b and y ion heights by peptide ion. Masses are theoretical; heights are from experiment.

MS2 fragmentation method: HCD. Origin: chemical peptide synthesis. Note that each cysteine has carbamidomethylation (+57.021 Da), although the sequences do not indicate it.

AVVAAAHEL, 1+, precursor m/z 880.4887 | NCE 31
171.113 6 b2+
261.145 2 y2+
270.181 14 b3+
341.218 16 b4+
398.203 100 y3+
412.255 32 b5+
469.241 33 y4+
483.293 32 b6+
540.278 22 y5+
611.315 20 y6+
620.352 45 b7+
710.383 10 y7+
749.394 55 b8+

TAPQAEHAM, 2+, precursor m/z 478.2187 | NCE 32
150.058 13 y1+
173.092 30 b2+
221.095 17 y2+
358.154 27 y3+
392.176 100 y7++
398.203 3 b4+
427.695 2 y8++
469.241 1 b5+
487.197 8 y4+
558.234 37 y5+
686.293 22 y6+
783.345 41 y7+

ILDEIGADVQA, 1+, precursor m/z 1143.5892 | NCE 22
218.114 5 y2+
471.245 14 b4+
503.246 2 y5+
560.267 24 y6+
584.329 19 b5+
641.350 9 b6+
673.352 13 y7+
712.388 26 b7+
802.394 3 y8+
827.415 52 b8+
917.421 7 y9+
926.483 100 b9+
1054.542 57 b10+

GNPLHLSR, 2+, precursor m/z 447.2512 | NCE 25
172.072 11 b2+
175.119 2 y1+
256.651 8 y4++
262.151 4 y2+
269.124 6 b3+
313.193 2 y5++
361.719 100 y6++
375.235 11 y3+
382.208 2 b4+
418.741 3 y7++
512.294 30 y4+
519.267 2 b5+
625.378 10 y5+
632.352 1 b6+
722.431 32 y6+

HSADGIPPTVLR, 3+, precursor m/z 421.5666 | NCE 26
175.119 4 y1+
225.098 7 b2+
288.203 2 y2+
293.190 16 y5++
341.716 100 y6++
387.271 1 y3+
411.162 4 b4+
468.184 40 b5+
488.319 7 y4+
581.268 42 b6+
585.372 57 y5+
682.425 32 y6+

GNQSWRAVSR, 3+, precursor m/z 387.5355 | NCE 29
172.072 19 b2+
175.119 23 y1+
262.151 20 y2+
294.682 32 y5++
361.219 9 y3+
387.722 87 y6++
431.238 100 y7++
432.257 27 y4+
495.267 74 y8++

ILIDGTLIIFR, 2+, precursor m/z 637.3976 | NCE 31
175.119 3 y1+
227.175 66 b2+
322.187 6 y2+
340.259 4 b3+
435.271 9 y3+
455.286 2 b4+
524.313 1 y9++
548.355 12 y4+
613.356 3 b6+
661.440 12 y5+
726.440 2 b7+
762.487 8 y6+
819.509 43 y7+
934.536 88 y8+
1047.620 100 y9+
1160.704 10 y10+

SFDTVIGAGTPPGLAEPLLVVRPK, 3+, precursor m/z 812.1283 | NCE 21
235.108 2 b2+
350.135 4 b3+
451.182 9 b4+
461.316 3 y8++
550.251 26 b5+
598.404 2 y5+
663.335 15 b6+
743.461 58 y14++
791.393 10 b8+
793.985 17 y15++
822.496 54 y16++
848.415 3 b9+
858.014 22 y17++
886.525 100 y18++
921.624 3 y8+
943.067 80 y19++
949.463 5 b10+
992.601 6 y20++
1043.125 2 y21++
1100.639 2 y22++

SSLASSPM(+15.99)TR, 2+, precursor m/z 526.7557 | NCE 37
175.071 22 b2+
175.119 15 y1+
276.167 4 y2+
288.155 25 b3+
359.193 7 b4+
520.255 44 y4+
607.287 36 y5+
630.309 100 b7+
694.319 80 y6+
765.356 58 y7+
878.440 7 y8+

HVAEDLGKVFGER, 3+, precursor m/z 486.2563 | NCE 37
175.119 27 y1+
237.135 49 b2+
304.162 3 y2+
308.172 6 b3+
361.183 25 y3+
368.211 6 y6++
396.722 6 y7++
437.214 7 b4+
453.264 6 y8++
508.251 100 y4+
510.777 5 y9++
552.241 38 b5+
575.299 3 y10++
607.320 85 y5+
610.817 9 y11++
665.325 8 b6+
722.347 10 b7+
735.415 12 y6+
792.436 38 y7+
850.442 3 b8+
905.520 7 y8+
1020.547 8 y9+
1149.590 3 y10+

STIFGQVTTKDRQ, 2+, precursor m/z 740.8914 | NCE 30
147.076 81 y1+
189.087 24 b2+
302.171 32 b3+
303.178 31 y2+
418.204 17 y3+
424.235 2 y7++
449.239 8 b4+
488.265 14 y8++
506.261 6 b5+
516.775 33 y9++
546.299 12 y4+
590.309 100 y10++
634.320 7 b6+
646.852 50 y11++
647.347 54 y5+
667.857 10 b12++
697.375 10 y12++
733.388 7 b7+
748.395 79 y6+
847.463 45 y7+
975.522 20 y8+
1032.543 90 y9+
1178.605 7 b11+
1179.612 67 y10+
1292.696 7 y11+

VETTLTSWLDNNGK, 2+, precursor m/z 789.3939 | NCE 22
147.113 5 y1+
204.134 7 y2+
229.118 29 b2+
318.177 6 y3+
330.166 15 b3+
431.214 11 b4+
432.220 11 y4+
544.298 28 b5+
547.247 29 y5+
645.345 10 b6+
660.331 34 y6+
675.338 26 y12++
732.377 8 b7+
739.860 3 y13++
846.410 33 y7+
918.457 8 b8+
933.442 58 y8+
1031.541 6 b9+
1034.490 100 y9+
1146.568 7 b10+
1147.574 26 y10+
1248.622 18 y11+
1349.670 26 y12+

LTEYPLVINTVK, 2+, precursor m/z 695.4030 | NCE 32
147.113 2 y1+
215.139 17 b2+
246.181 2 y2+
344.182 16 b3+
347.229 2 y3+
442.284 23 y8++
461.272 12 y4+
507.245 2 b4+
523.816 7 y9++
574.356 17 y5+
673.424 14 y6+
786.508 11 y7+
883.561 100 y8+
1046.625 19 y9+
1175.667 17 y10+
1276.715 5 y11+